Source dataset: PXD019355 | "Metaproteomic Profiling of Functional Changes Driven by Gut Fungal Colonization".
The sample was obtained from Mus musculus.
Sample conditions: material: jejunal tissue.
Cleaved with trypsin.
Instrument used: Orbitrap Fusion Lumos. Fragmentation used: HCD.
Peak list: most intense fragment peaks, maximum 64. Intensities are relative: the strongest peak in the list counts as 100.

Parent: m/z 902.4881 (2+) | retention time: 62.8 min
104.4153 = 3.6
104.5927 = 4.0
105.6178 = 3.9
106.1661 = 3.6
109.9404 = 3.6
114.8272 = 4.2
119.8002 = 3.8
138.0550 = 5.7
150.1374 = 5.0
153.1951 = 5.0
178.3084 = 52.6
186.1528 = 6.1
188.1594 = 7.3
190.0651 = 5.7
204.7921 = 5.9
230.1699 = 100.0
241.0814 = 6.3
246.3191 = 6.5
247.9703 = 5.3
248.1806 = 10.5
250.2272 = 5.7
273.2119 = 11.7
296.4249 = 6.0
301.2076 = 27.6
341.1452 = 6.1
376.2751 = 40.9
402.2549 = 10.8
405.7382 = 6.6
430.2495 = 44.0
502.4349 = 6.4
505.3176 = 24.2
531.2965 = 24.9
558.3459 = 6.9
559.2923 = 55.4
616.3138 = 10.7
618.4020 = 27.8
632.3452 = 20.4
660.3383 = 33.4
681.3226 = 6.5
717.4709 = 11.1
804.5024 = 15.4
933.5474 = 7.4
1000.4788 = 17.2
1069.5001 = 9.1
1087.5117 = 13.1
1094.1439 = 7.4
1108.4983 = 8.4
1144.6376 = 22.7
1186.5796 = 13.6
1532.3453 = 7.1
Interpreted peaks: 376.2751: y1, 505.3176: y2, 618.4020: y3, 717.4709: y4, 804.5024: y5, 933.5474: y6, 1144.6376: y8, 301.2076: b1, 430.2495: b2, 559.2923: b3, 660.3383: b4, 1000.4788: b7, 1087.5117: b8, 1186.5796: b9, 1069.5001: b8-H2O, 273.2119: a1, 402.2549: a2, 531.2965: a3, 632.3452: a4, 341.1452: internal PNE, 230.1699: intact tag
What it could be:
1. (tmt)-AEETPNESVLEK(tmt) (prob. 99%)
Mods: a TMT 6/10/11-plex tag on the N-terminus and a TMT 6/10/11-plex tag on K12 | Elemental formula: C72[13C]8H132N16[15N]2O28 | Calculated mass: 1802.9668 Da | Protein: Nuclear autoantigenic sperm protein (Nasp, Q99MD9) | Location: 476-487 | Organism: Mus musculus